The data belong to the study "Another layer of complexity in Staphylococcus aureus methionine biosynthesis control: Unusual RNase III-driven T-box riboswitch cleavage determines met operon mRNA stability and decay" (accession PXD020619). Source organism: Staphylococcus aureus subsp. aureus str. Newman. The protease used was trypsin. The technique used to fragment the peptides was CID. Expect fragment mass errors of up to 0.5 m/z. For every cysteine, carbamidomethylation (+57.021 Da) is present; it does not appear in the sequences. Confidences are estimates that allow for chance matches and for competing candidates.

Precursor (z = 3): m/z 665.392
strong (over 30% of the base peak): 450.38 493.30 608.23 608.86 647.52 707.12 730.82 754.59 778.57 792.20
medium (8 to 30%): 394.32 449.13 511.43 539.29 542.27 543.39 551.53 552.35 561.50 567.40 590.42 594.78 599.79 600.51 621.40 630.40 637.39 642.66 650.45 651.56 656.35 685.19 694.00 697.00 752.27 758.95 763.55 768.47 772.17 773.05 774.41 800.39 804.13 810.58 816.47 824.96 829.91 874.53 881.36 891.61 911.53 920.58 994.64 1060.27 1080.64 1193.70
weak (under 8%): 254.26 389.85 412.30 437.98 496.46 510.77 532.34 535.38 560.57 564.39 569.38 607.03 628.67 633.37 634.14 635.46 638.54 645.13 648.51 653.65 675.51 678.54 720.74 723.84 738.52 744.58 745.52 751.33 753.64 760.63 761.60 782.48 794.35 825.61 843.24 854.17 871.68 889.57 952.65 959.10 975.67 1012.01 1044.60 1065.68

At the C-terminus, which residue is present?
Lysine, K.

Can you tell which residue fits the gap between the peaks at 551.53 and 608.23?
gap=56.70; residue=glycine (G); residue mass=57.02

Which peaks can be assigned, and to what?
254.26 y2; 450.38 y4; 551.53 y5; 608.23 y6; 778.57 y8; 891.61 y9; 829.91 y16++; 532.34 b5; 647.52 b6; 874.53 b8; 975.67 b9; 608.86 b11++; 694.00 b13++; 920.58 b18++; 590.42 y6-H2O; 760.63 y8-H2O; 630.40 b6-NH3; 543.39 b10-H2O++; 685.19 b13-H2O++

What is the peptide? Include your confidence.
#1 AQK[Label:13C(6)15N(2)]PVDNITQIIGGTPVVK[Label:13C(6)15N(2)], secure

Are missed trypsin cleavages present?
No, none.

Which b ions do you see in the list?
b5, b6, b8, b9, b11, b13 and b18.

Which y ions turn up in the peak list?
y2, y4, y5, y6, y8, y9 and y16.

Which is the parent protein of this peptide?
Cysteine synthase (cysK, P63870), residues 2 to 20.